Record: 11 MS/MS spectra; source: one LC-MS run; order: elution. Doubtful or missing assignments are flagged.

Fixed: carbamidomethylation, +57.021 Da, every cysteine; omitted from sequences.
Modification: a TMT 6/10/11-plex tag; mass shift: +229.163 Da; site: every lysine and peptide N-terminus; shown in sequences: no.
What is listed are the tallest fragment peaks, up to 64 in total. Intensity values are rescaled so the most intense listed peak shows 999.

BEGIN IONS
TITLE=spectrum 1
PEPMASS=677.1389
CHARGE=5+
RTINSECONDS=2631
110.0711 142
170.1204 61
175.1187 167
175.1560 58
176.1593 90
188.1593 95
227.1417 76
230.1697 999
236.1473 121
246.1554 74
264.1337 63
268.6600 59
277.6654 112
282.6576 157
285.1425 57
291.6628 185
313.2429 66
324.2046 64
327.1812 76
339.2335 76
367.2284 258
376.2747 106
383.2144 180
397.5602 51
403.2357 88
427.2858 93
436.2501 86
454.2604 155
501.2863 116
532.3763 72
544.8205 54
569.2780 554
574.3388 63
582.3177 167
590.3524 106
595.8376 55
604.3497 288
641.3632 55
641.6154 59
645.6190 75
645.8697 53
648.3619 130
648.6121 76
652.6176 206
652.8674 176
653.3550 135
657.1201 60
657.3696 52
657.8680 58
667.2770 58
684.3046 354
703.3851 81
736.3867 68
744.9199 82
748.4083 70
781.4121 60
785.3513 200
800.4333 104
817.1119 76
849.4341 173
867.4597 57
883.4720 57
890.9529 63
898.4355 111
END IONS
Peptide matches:
1) HSQAQSKPT(ph)T(ph)PEKTDLTN(deam)GEHAR: 90%
Labelled peaks: 230.1697 whole tag, 569.2780 y5, 684.3046 y6, 604.3497 b7-18^2, 367.2284 b1, 785.3513 y7, 291.6628 b3^2, 383.2144 y3, 849.4341 y13^2, 175.1187 y1, 582.3177 b3, 282.6576 b3-18^2, 454.2604 b2, 110.0711 H immonium, 653.3550 b4, 898.4355 y8, 800.4333 internal PEKTD, 436.2501 b2-18, 703.3851 internal EKTD, 339.2335 a1, 327.1812 b4^2, 246.1554 y2, 736.3867 y11^2, 890.9529 y14-98^2, 574.3388 internal KTD, 781.4121 b5, 667.2770 y6-17, 285.1425 y5^2

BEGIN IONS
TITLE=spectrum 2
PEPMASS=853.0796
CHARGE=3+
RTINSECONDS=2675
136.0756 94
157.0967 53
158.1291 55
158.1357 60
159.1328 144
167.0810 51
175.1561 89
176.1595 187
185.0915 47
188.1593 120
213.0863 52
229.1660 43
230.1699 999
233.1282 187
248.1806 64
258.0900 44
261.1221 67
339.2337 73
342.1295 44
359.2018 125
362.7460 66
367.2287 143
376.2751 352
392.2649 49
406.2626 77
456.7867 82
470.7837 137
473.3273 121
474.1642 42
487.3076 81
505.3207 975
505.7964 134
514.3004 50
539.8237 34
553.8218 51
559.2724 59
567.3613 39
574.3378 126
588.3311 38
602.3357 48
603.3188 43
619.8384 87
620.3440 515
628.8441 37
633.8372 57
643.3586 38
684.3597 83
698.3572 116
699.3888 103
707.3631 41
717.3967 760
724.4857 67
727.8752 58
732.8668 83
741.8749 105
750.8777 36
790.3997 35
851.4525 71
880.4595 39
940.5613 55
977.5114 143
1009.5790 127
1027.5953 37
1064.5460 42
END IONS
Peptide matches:
1) HKSESPCESPY(ph)PN(deam)EK: 90%
Labelled peaks: 230.1699 whole tag, 505.3207 y2, 717.3967 y4, 620.3440 y3, 376.2751 y1, 367.2287 b1, 470.7837 b4^2, 1009.5790 b5-18, 574.3378 internal KSE, 359.2018 y4^2, 698.3572 b8-18^2, 741.8749 b9-18^2, 699.3888 y4-18, 136.0756 Y immonium, 487.3076 y2-18, 406.2626 b3^2, 339.2337 a1, 724.4857 b2, 362.7460 b2^2, 633.8372 b7-18^2, 940.5613 b4, 157.0967 internal SP-28, 213.0863 internal PN(deam), 553.8218 b6-18^2, 167.0810 internal SP-18, 514.3004 b5^2, 602.3357 y3-18, 185.0915 internal SP, 342.1295 internal PN(deam)E, 258.0900 internal PC, 603.3188 y3-17, 474.1642 internal ESPC, 707.3631 b8^2, 1027.5953 b5, 750.8777 b9^2, 790.3997 b10-18^2

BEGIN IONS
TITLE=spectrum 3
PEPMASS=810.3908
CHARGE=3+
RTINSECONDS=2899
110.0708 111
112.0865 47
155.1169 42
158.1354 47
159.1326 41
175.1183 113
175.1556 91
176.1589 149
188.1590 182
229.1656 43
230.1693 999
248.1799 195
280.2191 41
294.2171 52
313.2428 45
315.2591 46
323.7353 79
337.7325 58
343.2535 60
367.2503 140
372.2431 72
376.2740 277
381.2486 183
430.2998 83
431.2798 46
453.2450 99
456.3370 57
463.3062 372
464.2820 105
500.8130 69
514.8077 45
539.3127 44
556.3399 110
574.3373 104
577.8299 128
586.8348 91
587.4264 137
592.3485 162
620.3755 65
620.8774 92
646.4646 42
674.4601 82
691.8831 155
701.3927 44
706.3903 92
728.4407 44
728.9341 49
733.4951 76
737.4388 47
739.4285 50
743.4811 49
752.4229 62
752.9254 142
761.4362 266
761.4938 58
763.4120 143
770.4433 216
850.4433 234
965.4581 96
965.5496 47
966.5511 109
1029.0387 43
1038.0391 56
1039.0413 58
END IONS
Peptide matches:
1) KSSPS(ph)TGS(ph)LDSGNESK with an M+1 precursor: 50%
2) KSS(ph)PSTGS(ph)LDSGNESK with an M+1 precursor: 25%
3) KSSPST(ph)GS(ph)LDSGNESK with an M+1 precursor: 10%
4) KSSPS(ph)T(ph)GSLDSGNESK with an M+1 precursor: 5%
Same sequence; the site is what is uncertain.
Labelled peaks, assuming the first: 230.1693 whole tag, 463.3062 y2, 376.2740 y1, 850.4433 y6, 381.2486 b3^2, 592.3485 y3, 763.4120 y5, 587.4264 b1, 464.2820 b5-98^2, 574.3373 y3-18, 706.3903 y4, 674.4601 b2, 733.4951 a3, 372.2431 b3-18^2, 337.7325 b2^2, 761.4938 b3, 294.2171 b1^2, 743.4811 b3-18, 514.8077 b6-98^2, 646.4646 a2

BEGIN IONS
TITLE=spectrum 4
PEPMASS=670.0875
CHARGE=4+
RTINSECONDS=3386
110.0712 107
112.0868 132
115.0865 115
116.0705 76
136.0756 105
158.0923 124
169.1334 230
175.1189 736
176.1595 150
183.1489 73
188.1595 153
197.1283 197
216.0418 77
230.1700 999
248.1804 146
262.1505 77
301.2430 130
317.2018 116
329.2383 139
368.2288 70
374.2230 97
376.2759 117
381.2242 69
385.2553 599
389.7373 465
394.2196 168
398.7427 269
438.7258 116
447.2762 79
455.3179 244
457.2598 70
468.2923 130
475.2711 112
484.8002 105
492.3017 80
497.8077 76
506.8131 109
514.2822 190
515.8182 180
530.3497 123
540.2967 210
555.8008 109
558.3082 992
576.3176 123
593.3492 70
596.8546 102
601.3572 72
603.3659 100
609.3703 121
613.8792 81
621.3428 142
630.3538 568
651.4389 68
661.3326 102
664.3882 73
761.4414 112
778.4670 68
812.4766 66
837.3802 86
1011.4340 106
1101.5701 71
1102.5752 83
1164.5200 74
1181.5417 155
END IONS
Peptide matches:
1) SGTTPKPVINS(ph)T(ph)PGRT(ph)PLR: 85%
2) SGTT(ph)PKPVINST(ph)PGRT(ph)PLR: 10%
Same sequence; the site is what is uncertain.
Labelled peaks, assuming the first: 230.1700 whole tag, 558.3082 b4-18, 175.1189 y1, 385.2553 y3, 389.7373 y7-98^2, 515.8182 b6^2, 112.0868 R-17 immonium, 468.2923 y4-98, 158.0923 y1-17, 576.3176 b4, 438.7258 y7^2, 317.2018 b1, 475.2711 b3, 506.8131 b6-18^2, 374.2230 b2, 613.8792 b8^2, 447.2762 a3, 368.2288 y3-17, 457.2598 b3-18, 651.4389 internal PKPV, 778.4670 y7-98

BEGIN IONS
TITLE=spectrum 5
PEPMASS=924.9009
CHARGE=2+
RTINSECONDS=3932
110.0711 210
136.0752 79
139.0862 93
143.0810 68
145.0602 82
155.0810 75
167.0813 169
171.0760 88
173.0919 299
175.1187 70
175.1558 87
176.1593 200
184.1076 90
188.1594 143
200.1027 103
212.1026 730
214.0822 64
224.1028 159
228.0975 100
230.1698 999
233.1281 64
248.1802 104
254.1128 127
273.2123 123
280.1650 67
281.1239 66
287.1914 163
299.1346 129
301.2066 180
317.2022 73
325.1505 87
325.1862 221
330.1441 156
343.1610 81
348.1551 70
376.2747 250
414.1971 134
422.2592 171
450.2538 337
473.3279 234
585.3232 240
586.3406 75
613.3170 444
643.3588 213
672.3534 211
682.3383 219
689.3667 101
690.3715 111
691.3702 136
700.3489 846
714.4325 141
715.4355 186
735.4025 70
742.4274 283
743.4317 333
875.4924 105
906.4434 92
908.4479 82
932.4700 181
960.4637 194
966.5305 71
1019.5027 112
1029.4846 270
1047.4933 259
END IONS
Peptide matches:
1) GYYSPYSVS(ph)GSGSTAG: 40%
2) GYYSPYSVSGS(ph)GSTAG: 15%
3) GYYSPYSVSGSGS(ph)TAG: 10%
Same sequence; the site is what is uncertain.
Labelled peaks, assuming the first: 230.1698 whole tag, 700.3489 b4, 613.3170 b3, 450.2538 b2, 1029.4846 b7-18, 1047.4933 b7, 585.3232 a3, 682.3383 b4-18, 672.3534 a4, 960.4637 b6, 932.4700 a6, 422.2592 a2, 287.1914 b1, 330.1441 internal YSP-18, 1019.5027 a7, 136.0752 Y immonium, 348.1551 internal YSP

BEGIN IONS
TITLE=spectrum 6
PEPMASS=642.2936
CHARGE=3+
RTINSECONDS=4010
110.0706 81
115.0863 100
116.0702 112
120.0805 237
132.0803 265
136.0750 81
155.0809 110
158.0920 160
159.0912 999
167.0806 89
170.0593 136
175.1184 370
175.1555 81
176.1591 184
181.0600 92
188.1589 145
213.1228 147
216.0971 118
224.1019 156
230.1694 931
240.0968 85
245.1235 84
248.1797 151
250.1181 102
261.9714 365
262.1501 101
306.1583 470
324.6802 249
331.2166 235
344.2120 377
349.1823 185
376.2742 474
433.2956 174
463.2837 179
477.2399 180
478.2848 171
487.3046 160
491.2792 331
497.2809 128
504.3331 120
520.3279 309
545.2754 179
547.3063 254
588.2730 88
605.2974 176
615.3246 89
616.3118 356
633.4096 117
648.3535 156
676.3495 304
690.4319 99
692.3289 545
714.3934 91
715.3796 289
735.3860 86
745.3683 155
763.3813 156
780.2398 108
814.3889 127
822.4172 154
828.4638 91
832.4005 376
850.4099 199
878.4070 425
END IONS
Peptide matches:
1) TFS(ph)ESSVWSQQSSR: 80%
2) TFSES(ph)SVWSQQSSR: 15%
Same sequence; the site is what is uncertain.
Labelled peaks, assuming the first: 159.0912 W immonium, 230.1694 whole tag, 692.3289 y6, 878.4070 y7, 175.1184 y1, 676.3495 b4-98, 547.3063 b3-98, 120.0805 F immonium, 331.2166 b1, 850.4099 b6-98, 349.1823 y3, 477.2399 y4, 605.2974 y5, 478.2848 b2, 158.0920 y1-17, 763.3813 b5-98, 262.1501 y2, 588.2730 y5-17, 245.1235 y2-17

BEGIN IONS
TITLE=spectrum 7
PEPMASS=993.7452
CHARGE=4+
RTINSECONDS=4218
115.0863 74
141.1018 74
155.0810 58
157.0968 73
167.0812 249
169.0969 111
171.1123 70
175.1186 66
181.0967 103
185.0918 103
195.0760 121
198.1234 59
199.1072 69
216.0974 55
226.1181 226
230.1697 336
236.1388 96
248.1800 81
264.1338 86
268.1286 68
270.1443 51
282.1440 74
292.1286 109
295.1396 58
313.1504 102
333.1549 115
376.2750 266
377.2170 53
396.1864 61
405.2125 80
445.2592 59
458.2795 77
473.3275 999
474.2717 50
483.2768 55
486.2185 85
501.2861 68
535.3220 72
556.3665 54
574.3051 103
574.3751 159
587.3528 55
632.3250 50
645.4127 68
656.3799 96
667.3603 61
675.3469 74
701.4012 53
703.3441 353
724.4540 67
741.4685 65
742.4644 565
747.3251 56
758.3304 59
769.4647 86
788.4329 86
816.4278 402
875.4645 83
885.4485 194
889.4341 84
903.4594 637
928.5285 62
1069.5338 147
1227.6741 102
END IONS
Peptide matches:
1) SQEELSPS(ph)PPLLNPSTPQSTESQPTTGEPATPK with an M+1 precursor: 85%
Labelled peaks: 473.3275 y2, 903.4594 b6, 742.4644 y5, 816.4278 b5, 703.3441 b4, 230.1697 whole tag, 376.2750 y1, 167.0812 internal SP-18, 226.1181 internal PQ, 885.4485 b6-18, 574.3751 y3, 1069.5338 b8-98, 169.0969 internal PA, 574.3051 b3, 185.0918 internal SP, 181.0967 internal TP-18, 1227.6741 y10, 313.1504 internal PQS, 788.4329 a5, 486.2185 internal PTTGE, 875.4645 a6, 675.3469 a4, 141.1018 internal PA-28, 157.0968 internal SP-28, 535.3220 internal PPLLN, 171.1123 internal TP-28, 199.1072 internal TP, 645.4127 y4, 724.4540 y5-18, 928.5285 y7, 198.1234 internal PQ-28, 445.2592 b2, 295.1396 internal PQS-18, 216.0974 internal QS, 556.3665 y3-18, 270.1443 internal PAT

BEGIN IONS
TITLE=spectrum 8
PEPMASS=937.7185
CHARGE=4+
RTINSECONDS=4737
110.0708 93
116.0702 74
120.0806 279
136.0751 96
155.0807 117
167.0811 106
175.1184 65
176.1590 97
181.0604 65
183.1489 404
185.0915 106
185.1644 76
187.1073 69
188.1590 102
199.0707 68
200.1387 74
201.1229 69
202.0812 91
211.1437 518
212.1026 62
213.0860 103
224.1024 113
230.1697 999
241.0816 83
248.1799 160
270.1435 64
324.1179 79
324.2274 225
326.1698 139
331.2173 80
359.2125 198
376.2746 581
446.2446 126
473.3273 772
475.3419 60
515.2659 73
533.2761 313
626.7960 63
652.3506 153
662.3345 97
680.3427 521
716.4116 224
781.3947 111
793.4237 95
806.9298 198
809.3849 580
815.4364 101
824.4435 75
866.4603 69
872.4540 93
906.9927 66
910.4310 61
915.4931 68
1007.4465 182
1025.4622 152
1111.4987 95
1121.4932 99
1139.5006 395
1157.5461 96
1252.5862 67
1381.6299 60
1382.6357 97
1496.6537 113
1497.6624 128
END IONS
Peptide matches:
1) ESSFEESNIEDPLIVTPDCQEKTS(ph)PK with an M+1 precursor: 55%
2) ESSFEESNIEDPLIVT(ph)PDCQEKTSPK with an M+1 precursor: 35%
3) ESSFEESNIEDPLIVTPDCQEKT(ph)SPK with an M+1 precursor: 5%
Same sequence; the site is what is uncertain.
Labelled peaks, assuming the first: 230.1697 whole tag, 473.3273 y2, 376.2746 y1, 809.3849 b5, 680.3427 b4, 211.1437 internal PL, 183.1489 internal PL-28, 1139.5006 b8, 533.2761 b3, 120.0806 F immonium, 324.2274 internal PLI, 716.4116 internal QEKT, 359.2125 b1, 1007.4465 b7-18, 652.3506 a4, 1025.4622 b7, 326.1698 internal DPL, 1497.6624 b11 isotope, 446.2446 b2, 1496.6537 b11, 781.3947 a5, 185.0915 internal DP-28, 213.0860 internal DP, 815.4364 y10-98^2, 1121.4932 b8-18, 1382.6357 b10 isotope, 662.3345 b4-18, 202.0812 internal SN, 331.2173 a1, 515.2659 b3-18, 201.1229 internal VT, 915.4931 y12-98^2, 1252.5862 b9, 1381.6299 b10

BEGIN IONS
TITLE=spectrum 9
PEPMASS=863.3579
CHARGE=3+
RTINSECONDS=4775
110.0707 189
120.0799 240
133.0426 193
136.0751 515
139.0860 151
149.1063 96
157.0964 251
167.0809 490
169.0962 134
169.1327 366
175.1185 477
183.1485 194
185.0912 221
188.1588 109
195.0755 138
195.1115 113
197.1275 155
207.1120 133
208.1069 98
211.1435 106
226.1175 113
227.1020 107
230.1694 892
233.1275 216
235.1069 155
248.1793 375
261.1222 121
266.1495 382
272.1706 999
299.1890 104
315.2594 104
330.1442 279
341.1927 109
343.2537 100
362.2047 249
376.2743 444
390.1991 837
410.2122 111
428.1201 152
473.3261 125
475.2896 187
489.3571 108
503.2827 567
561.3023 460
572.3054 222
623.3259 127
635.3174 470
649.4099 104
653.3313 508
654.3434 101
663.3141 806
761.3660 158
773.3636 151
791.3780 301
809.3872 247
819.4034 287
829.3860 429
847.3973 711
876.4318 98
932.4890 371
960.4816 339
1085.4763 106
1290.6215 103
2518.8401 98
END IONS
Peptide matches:
1) CICPSLPY(ph)SPVSS(ph)PQSS(ph)PR: 30%
2) CICPSLPYS(ph)PVSS(ph)PQSS(ph)PR: 20%
3) CICPSLPYSPVS(ph)S(ph)PQSS(ph)PR: 15%
4) CICPSLPY(ph)SPVS(ph)SPQSS(ph)PR: 5%
Same sequence; the site is what is uncertain.
Labelled peaks, assuming the first: 272.1706 y2, 230.1694 whole tag, 390.1991 b1, 663.3141 b3, 847.3973 b5, 503.2827 b2, 136.0751 Y immonium, 653.3313 y6-98, 167.0809 internal PS-18, 175.1185 y1, 635.3174 a3, 829.3860 b5-18, 932.4890 a6, 169.1327 internal PV-28, 960.4816 b6, 819.4034 a5, 157.0964 internal PS-28, 362.2047 a1, 185.0912 internal PS, 183.1485 internal LP-28, 133.0426 C(cam) immonium, 475.2896 a2, 197.1275 internal PV, 428.1201 internal PY(ph)S, 226.1175 internal PQ, 341.1927 y3-98, 211.1435 internal LP

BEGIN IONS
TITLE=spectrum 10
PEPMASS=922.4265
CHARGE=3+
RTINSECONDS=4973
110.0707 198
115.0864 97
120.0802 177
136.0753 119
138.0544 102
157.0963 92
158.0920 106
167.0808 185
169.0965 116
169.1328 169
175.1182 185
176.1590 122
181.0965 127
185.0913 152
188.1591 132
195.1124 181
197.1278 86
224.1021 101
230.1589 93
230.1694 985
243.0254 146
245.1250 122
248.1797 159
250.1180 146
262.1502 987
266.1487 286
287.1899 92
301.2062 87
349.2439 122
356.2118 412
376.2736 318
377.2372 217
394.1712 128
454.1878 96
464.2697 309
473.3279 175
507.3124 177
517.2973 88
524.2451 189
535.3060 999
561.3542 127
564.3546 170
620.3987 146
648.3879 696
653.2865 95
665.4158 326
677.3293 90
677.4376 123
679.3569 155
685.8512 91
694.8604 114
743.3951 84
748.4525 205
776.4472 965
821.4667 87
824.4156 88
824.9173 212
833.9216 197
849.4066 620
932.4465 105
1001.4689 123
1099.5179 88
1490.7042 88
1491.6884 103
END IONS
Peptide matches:
1) FSALQPPAPSGSTPS(ph)T(ph)PVEFDSR with an M+1 precursor: 30%
2) FSALQPPAPSGST(ph)PST(ph)PVEFDSR with an M+1 precursor: 30%
3) FSALQPPAPS(ph)GSTPST(ph)PVEFDSR with an M+1 precursor: 15%
4) FSALQPPAPSGS(ph)TPST(ph)PVEFDSR with an M+1 precursor: 10%
Same sequence; the site is what is uncertain.
Labelled peaks, assuming the first: 535.3060 b3, 262.1502 y2, 230.1694 whole tag, 776.4472 b5, 648.3879 b4, 849.4066 y7, 464.2697 b2, 266.1487 internal PPA, 377.2372 b1, 748.4525 a5, 524.2451 y4, 167.0808 internal PS-18, 175.1182 y1, 195.1124 internal PP, 120.0802 F immonium, 507.3124 a3, 169.1328 internal PV-28, 185.0913 internal PS, 620.3987 a4, 245.1250 y2-17, 349.2439 a1, 169.0965 internal PA, 158.0920 y1-17, 932.4465 y8-98, 653.2865 y5, 157.0963 internal PS-28, 517.2973 b3-18, 197.1278 internal PV

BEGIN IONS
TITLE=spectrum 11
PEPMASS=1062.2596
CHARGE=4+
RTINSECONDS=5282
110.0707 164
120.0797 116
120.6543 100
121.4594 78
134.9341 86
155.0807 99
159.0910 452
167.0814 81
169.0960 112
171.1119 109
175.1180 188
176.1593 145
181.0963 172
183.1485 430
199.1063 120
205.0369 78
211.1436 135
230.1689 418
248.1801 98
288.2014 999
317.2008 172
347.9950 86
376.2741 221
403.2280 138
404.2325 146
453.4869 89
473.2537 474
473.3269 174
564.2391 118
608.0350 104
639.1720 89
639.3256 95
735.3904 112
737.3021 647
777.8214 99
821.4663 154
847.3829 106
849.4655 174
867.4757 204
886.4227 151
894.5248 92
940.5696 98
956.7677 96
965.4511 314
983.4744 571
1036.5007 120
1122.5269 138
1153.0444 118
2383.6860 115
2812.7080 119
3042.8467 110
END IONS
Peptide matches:
1) SSS(ph)PSPLPTLGPLWGTN(deam)GDGDETAEKEPPAAEDDIR: 60%
2) SSS(ph)PSPLPTLGPLWGTNGDGDETAEKEPPAAEDDIR with an M+1 precursor: 25%
A deamidated peptide is hard to tell from a heavier isotope of the unmodified one.
Labelled peaks, assuming the first: 288.2014 y2, 737.3021 b5-18, 983.4744 y9, 473.2537 b3-98, 159.0910 W immonium, 183.1485 internal PL-28, 230.1689 whole tag, 965.4511 b7, 867.4757 b7-98, 175.1180 y1, 181.0963 internal PT-18, 317.2008 b1, 886.4227 y8, 404.2325 b2, 403.2280 y3, 1122.5269 y19^2, 211.1436 internal PL, 1036.5007 y17^2, 199.1063 internal PT, 735.3904 y11^2, 169.0960 internal PA, 171.1119 internal LG, 155.0807 internal GP

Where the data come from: Sample organism: Homo sapiens. Cells treated with JPH203 for 1 day; proteins digested, TMT-labelled, phosphopeptides enriched by immobilized metal affinity chromatography (IMAC) or whole proteome analysed; fractionated; LC-MS/MS on Q Exactive with MS2-based TMT quantitation. Experimental condition: strain: KKU-100; material: biliary tract cancer cells; extract: IMAC phosphopeptide enrichment. The protease used was trypsin. Instrument used: Q Exactive.